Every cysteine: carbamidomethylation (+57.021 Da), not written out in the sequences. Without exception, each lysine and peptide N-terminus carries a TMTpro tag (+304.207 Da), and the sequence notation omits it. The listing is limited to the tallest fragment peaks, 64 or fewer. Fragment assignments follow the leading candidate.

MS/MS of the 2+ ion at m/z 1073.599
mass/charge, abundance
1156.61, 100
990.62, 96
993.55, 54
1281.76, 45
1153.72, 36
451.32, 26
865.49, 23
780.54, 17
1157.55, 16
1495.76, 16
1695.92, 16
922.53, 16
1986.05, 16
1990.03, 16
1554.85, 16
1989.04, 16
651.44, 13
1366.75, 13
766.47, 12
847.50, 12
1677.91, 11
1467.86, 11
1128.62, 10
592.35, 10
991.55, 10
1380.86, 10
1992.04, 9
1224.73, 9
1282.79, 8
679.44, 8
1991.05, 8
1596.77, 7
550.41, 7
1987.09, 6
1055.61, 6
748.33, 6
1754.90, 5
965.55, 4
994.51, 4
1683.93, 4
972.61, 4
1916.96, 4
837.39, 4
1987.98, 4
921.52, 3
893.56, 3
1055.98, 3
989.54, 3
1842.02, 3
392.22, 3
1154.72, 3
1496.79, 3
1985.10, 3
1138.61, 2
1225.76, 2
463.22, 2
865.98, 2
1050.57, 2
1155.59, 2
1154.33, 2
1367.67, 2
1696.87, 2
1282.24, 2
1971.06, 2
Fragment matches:
- 451.32: y1
- 550.41: y2
- 651.44: y3
- 780.54: y4
- 893.56: y5
- 990.62: y6
- 1153.72: y7
- 1224.73: y8
- 1281.76: y9
- 1380.86: y10
- 1467.86: y11
- 1554.85: y12
- 1683.93: y13
- 1754.90: y14
- 392.22: b1
- 463.22: b2
- 592.35: b3
- 679.44: b4
- 766.47: b5
- 865.49: b6
- 922.53: b7
- 993.55: b8
- 1156.61: b9
- 1366.75: b11
- 1495.76: b12
- 1596.77: b13
- 1695.92: b14
- 972.61: y6-H2O
- 748.33: b5-H2O
- 847.50: b6-H2O
- 1138.61: b9-H2O
- 1677.91: b14-H2O
- 837.39: a6
- 965.55: a8
- 1128.62: a9
- 991.55: y6 13C
- 994.51: b8 13C
- 1157.55: b9 13C
- 1367.67: b11 13C
- 1496.79: b12 13C
- 1696.87: b14 13C
Matches:
- SAESSVGAYPIETVK (confident)
Mods: only the fixed ones
Calculated mass: 2145.1814 Da
Share of listed intensity explained: 84%
Backbone bonds with an ion: 14 of 14
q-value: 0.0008

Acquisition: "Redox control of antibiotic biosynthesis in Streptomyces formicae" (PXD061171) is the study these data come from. Organism(s): Streptomyces formicae. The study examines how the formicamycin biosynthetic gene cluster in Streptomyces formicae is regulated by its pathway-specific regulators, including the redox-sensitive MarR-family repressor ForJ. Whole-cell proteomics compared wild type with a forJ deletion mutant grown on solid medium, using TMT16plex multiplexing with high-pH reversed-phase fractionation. Conditions of this sample: material: whole-cell biomass; medium: SFM agar; time: 5 days growth. Proteins were cut into peptides with trypsin. Peptides were fragmented with CID and the spectra were recorded on Orbitrap Eclipse. Fragments were measured at unit resolution, so match them within 0.5 m/z.